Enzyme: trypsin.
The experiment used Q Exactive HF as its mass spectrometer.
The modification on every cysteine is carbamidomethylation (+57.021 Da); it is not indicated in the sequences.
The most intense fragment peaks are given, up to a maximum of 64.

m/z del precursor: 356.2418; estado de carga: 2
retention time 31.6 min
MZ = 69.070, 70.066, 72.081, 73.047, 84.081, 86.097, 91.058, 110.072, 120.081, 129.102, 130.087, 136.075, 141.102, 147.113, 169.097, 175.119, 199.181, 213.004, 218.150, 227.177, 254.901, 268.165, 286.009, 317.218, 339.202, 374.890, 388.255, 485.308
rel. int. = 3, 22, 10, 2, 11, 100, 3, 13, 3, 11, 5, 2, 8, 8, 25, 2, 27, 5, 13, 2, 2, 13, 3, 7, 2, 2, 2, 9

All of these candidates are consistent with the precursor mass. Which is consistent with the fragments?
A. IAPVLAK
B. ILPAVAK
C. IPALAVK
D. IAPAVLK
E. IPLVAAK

B, which is ILPAVAK.

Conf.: almost certain
Ions assigned: imm(L/I) (86.097), a2 (199.181), int. PA (169.097), imm(P) (70.066), y2 (218.150), int. PAV (268.165), imm(K-NH3) (84.081), y1-H2O (129.102), imm(V) (72.081), y5 (485.308), y1 (147.113), int. PA-CO (141.102), y3 (317.218), y1-NH3 (130.087), y4 (388.255), int. PAVA (339.202), b2 (227.177)